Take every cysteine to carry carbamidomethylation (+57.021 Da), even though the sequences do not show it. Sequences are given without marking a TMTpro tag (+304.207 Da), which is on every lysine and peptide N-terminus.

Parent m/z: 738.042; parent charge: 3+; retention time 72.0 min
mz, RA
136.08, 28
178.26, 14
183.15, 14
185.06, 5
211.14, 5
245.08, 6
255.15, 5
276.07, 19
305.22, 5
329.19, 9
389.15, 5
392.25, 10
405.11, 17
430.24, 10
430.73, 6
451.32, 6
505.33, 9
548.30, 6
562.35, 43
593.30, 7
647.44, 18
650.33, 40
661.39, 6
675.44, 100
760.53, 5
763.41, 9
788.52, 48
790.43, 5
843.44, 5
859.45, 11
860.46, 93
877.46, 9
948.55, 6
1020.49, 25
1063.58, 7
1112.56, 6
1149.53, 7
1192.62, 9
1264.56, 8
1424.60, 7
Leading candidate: SLGLICDECPIGYTGPR
ID confidence: very strong
Modifications: only the fixed ones
Molecular formula: C89[13C]7H155N23[15N]2O30S2
Calculated mass: 2211.0989 Da
Protein match: Laminin subunit alpha-2 (Lama2, Q60675)
Location: 823-839
Neutral mass: 2211.104 Da
Ion assignments:
y(3) +GPR 329.19
y(4) +T 430.24
y(5) +Y 593.30
y(6) +G 650.33
y(7) +I 763.41
y(8) +P 860.46
y(8)++ 430.73
y(9) +C 1020.49
y(10) +E 1149.53
y(11) +D 1264.56
y(12) +C 1424.60
b(1) +S 392.25
b(2) +L 505.33
b(3) +G 562.35
b(4) +L 675.44
b(5) +I 788.52
b(6) +C 948.55
b(7) +D 1063.58
b(8) +E 1192.62
y(2)-NH3 255.15
y(8)-NH3 843.44
a(4) 647.44
a(5) 760.53
internal PI-CO 183.15
internal PI 211.14
internal DE 245.08
internal CD 276.07
internal ICD 389.15
internal CDE 405.11
immonium Y 136.08
cleaved tag 305.22

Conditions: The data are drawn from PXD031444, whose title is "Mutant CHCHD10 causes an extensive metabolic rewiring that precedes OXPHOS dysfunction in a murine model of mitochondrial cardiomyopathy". The sample material stems from Mus musculus. Conditions of this sample: material: heart. Protease used: trypsin. Recorded with HCD fragmentation (instrument: Orbitrap Fusion Lumos).